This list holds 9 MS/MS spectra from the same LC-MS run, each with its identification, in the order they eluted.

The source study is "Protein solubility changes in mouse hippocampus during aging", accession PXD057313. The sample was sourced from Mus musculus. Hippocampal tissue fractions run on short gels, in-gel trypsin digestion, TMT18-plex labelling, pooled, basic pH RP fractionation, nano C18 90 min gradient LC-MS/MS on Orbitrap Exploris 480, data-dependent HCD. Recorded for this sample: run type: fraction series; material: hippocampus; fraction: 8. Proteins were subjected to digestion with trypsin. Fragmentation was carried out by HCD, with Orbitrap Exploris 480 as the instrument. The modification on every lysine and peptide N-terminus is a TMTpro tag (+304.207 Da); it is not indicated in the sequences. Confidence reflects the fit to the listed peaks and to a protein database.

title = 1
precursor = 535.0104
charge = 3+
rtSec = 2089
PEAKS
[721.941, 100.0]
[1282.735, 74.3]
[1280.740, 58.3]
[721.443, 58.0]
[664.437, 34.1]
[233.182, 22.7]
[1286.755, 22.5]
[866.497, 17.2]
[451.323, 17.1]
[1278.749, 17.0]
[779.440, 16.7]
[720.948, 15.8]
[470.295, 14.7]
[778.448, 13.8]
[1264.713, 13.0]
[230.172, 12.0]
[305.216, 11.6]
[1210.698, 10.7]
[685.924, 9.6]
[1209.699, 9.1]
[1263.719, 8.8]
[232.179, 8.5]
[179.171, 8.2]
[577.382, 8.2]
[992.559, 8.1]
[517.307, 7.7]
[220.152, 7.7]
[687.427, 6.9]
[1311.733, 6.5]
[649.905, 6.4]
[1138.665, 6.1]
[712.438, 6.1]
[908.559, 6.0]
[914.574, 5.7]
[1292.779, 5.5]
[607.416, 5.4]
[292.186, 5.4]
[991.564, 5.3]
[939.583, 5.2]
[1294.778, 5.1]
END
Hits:
  KSDGGVK: 90%
Precursor neutral mass: 1602.009 Da
Marked peaks:
- 451.323: y_1+
- 607.416: y_3+
- 664.437: y_4+
- 866.497: y_6+
- 939.583: b_3+
- 470.295: b_3++
- 305.216: tag ion

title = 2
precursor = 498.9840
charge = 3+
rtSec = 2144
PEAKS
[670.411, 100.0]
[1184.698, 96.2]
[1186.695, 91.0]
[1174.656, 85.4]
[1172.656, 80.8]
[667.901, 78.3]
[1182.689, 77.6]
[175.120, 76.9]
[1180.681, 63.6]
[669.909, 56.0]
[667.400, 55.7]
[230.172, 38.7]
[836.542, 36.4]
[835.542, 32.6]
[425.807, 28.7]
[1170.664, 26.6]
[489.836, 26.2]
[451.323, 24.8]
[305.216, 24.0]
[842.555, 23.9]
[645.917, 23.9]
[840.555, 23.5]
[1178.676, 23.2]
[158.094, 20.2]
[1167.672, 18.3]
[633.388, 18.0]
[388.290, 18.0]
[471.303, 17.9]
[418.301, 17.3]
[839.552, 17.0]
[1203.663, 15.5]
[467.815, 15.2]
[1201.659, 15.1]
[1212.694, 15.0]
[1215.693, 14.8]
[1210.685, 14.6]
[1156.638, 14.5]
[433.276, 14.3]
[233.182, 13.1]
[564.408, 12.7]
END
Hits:
  IKQVNER: 90%
Precursor neutral mass: 1493.930 Da
Marked peaks:
- 175.120: y_1+
- 418.301: b_1+
- 425.807: b_2++
- 489.836: b_3++
- 158.094: y_1-NH3+
- 305.216: tag ion

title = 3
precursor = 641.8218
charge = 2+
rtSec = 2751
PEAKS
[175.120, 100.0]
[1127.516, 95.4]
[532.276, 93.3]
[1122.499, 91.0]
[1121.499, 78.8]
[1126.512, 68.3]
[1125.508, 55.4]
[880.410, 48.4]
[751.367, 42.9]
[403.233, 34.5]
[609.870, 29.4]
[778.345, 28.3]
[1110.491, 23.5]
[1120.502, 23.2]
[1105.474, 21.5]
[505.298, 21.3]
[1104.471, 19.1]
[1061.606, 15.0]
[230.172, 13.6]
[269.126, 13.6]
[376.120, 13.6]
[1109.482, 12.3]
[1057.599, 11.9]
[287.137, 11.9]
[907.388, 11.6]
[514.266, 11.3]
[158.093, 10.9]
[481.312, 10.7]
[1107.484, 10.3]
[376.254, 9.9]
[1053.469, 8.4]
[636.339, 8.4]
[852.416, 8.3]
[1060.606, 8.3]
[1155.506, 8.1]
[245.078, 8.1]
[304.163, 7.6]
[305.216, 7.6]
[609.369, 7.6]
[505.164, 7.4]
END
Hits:
  AEMDEVER: 99%
Precursor neutral mass: 1281.629 Da
Marked peaks:
- 175.120: y_1+
- 304.163: y_2+
- 403.233: y_3+
- 532.276: y_4+
- 778.345: y_6+
- 907.388: y_7+
- 376.254: b_1+
- 505.298: b_2+
- 636.339: b_3+
- 751.367: b_4+
- 880.410: b_5+
- 158.093: y_1-NH3+
- 287.137: y_2-NH3+
- 514.266: y_4-H2O+
- 852.416: a_5+
- 376.120: internal-EMD
- 505.164: internal-EMDE
- 305.216: tag ion

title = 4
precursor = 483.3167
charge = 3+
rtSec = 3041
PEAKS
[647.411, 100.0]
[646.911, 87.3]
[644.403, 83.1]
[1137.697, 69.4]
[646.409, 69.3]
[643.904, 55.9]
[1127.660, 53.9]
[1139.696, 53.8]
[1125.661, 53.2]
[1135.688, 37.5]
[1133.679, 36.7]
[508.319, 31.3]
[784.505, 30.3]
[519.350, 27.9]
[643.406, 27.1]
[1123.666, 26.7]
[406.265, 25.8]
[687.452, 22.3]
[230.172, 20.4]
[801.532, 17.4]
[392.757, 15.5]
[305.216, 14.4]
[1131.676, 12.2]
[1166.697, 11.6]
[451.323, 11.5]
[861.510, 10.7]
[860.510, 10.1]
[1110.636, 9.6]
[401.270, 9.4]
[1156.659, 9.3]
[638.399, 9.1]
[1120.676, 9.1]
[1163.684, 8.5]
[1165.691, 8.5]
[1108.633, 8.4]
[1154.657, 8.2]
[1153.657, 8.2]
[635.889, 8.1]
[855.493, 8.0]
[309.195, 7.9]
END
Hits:
  TIQPPRK: 90%
Precursor neutral mass: 1446.928 Da
Marked peaks:
- 451.323: y_1+
- 801.532: y_4+
- 401.270: y_4++
- 406.265: b_1+
- 519.350: b_2+
- 647.411: b_3+
- 687.452: y_3-NH3+
- 784.505: y_4-NH3+
- 392.757: y_4-NH3++
- 305.216: tag ion

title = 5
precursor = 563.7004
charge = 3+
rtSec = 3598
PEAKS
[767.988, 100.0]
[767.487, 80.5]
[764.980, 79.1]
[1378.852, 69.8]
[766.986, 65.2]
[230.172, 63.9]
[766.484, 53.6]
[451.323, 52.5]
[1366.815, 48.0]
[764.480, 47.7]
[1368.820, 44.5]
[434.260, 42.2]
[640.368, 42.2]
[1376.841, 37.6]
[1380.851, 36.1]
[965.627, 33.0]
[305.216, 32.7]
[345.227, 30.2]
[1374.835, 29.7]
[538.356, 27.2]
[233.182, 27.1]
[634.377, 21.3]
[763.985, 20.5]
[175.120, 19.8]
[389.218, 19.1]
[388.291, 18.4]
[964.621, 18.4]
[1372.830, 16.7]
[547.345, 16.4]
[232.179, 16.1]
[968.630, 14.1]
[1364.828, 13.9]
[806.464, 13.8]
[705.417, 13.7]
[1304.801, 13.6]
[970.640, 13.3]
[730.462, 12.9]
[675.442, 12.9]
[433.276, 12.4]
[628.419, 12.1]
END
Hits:
  ELSATKK: 90%
Precursor neutral mass: 1688.079 Da
Marked peaks:
- 451.323: y_1+
- 628.419: y_6++
- 434.260: b_1+
- 547.345: b_2+
- 634.377: b_3+
- 705.417: b_4+
- 806.464: b_5+
- 305.216: tag ion

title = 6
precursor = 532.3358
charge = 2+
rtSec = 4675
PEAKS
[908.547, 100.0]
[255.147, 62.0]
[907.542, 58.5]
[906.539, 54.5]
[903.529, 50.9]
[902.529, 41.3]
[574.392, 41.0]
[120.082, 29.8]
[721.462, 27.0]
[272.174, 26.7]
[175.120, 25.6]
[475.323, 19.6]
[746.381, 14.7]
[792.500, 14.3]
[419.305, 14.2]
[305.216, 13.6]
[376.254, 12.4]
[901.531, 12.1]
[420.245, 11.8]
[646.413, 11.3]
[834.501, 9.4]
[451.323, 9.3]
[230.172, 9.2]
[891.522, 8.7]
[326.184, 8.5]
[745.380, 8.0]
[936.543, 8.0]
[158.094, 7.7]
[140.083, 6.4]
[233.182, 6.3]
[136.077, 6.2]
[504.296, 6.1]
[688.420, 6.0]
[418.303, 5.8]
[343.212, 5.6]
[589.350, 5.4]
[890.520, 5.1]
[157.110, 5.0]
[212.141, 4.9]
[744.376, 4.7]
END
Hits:
  AVVFAPR: 99%
Precursor neutral mass: 1062.657 Da
Marked peaks:
- 175.120: y_1+
- 272.174: y_2+
- 343.212: y_3+
- 589.350: y_5+
- 688.420: y_6+
- 376.254: b_1+
- 475.323: b_2+
- 574.392: b_3+
- 721.462: b_4+
- 792.500: b_5+
- 157.110: y_1-H2O+
- 158.094: y_1-NH3+
- 255.147: y_2-NH3+
- 326.184: y_3-NH3+
- 120.082: Imm-F
- 305.216: tag ion

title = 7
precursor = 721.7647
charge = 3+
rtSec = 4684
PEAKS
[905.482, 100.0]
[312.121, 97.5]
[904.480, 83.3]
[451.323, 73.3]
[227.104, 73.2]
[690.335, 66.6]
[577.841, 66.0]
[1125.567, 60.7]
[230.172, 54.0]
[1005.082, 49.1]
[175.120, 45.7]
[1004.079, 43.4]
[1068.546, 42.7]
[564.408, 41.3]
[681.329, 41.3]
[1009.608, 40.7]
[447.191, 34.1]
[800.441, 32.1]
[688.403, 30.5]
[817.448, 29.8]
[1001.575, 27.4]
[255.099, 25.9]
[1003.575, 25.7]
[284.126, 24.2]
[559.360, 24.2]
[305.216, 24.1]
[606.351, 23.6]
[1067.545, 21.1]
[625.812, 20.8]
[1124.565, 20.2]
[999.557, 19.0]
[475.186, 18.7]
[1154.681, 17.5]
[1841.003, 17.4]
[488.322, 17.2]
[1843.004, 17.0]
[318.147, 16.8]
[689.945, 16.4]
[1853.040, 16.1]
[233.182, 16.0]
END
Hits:
  SKSQDGPYQIK: 90%
Precursor neutral mass: 2162.272 Da
Marked peaks:
- 451.323: y_1+
- 564.408: y_2+
- 1009.608: y_6+
- 1154.681: b_5+
- 577.841: b_5++
- 606.351: b_6++
- 800.441: b_9++
- 305.216: tag ion

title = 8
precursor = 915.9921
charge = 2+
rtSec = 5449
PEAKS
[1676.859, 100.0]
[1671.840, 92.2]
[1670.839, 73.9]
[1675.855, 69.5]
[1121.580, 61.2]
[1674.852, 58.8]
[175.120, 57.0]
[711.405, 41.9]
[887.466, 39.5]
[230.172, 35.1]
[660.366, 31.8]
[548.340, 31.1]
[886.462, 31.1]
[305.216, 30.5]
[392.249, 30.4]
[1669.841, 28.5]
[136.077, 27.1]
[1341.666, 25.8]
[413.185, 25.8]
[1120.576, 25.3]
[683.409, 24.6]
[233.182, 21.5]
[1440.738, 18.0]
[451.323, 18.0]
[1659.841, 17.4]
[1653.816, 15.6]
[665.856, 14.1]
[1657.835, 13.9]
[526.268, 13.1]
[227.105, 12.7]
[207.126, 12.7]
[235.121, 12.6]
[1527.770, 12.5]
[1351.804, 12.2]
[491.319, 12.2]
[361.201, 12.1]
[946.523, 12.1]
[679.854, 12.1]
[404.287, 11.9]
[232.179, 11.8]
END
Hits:
  SVGYPHPEWIWR: 99%
Precursor neutral mass: 1829.970 Da
Marked peaks:
- 175.120: y_1+
- 361.201: y_2+
- 660.366: y_4+
- 886.462: y_6+
- 1120.576: y_8+
- 392.249: b_1+
- 491.319: b_2+
- 548.340: b_3+
- 711.405: b_4+
- 683.409: a_4+
- 413.185: internal-PEW
- 526.268: internal-PEWI
- 136.077: Imm-Y
- 305.216: tag ion

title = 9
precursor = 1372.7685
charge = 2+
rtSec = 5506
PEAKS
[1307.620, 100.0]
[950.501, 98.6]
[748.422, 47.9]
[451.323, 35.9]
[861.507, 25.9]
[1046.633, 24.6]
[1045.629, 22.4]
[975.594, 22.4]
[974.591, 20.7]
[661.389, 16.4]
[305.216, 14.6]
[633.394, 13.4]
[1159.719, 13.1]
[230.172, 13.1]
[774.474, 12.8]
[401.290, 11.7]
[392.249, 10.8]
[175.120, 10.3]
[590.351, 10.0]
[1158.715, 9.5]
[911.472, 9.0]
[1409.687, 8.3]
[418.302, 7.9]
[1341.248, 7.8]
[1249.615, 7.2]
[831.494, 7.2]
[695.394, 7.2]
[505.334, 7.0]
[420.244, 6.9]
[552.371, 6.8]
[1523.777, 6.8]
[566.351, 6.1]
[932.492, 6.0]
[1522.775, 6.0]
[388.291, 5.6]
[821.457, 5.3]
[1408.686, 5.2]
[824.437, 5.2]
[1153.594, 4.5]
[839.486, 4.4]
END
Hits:
  DGLALGPGPFVTALEYATDTK: 90%
Precursor neutral mass: 2743.522 Da
Marked peaks:
- 451.323: y_1+
- 552.371: y_2+
- 839.486: y_5+
- 420.244: b_1+
- 590.351: b_3+
- 661.389: b_4+
- 774.474: b_5+
- 831.494: b_6+
- 392.249: a_1+
- 305.216: tag ion
Further peaks fit a co-eluting peptide: SLQDIIAILGM[Oxidation]DELSEEDK (2+), giving b_2+ 505.334, y_2+ 566.351, b_3+ 633.394, y_3+ 695.394, b_4+ 748.422, y_4+ 824.437, b_5+ 861.507, y_5+ 911.472, b_6+ 974.591, b_7+ 1045.629, y_7+ 1153.594, b_8+ 1158.715